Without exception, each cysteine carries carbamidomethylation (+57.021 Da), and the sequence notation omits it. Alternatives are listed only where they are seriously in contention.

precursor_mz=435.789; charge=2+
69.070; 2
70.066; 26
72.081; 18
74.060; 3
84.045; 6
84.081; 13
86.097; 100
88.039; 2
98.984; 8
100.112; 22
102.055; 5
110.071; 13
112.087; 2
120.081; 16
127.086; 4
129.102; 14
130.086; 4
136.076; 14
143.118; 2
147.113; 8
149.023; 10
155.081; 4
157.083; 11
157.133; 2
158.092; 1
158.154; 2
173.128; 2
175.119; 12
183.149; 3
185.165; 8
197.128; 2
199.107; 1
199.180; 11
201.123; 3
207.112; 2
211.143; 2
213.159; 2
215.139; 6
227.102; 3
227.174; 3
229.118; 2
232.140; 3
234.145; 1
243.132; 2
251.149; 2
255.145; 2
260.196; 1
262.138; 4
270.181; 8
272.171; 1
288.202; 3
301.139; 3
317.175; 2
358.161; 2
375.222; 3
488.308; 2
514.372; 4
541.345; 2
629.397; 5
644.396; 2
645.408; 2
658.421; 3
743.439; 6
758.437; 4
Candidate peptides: {"LLGVLIDK": "90%"}
Modified residues: none
Matched intensity: 44%
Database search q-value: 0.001
Residues the ladder does not order: G3-V4
Fragment assignments: 86.097 [imm(L/I)], 72.081 [imm(V)], 129.102 [y1-H2O+], 84.081 [imm(K-NH3)], 199.180 [a2+], 147.113 [y1+], 270.181 [internal-LGV], 130.086 [y1-NH3+], 262.138 [y2+], 375.222 [y3+], 227.174 [b2+], 88.039 [imm(D)], 488.308 [y4+], 644.396 [y6+]

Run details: Organism(s): Schistosoma mansoni. Sample conditions: material: male posterior third (back end); time: adult, 45 days after mouse infection; sex: male. Proteolytic enzyme: trypsin.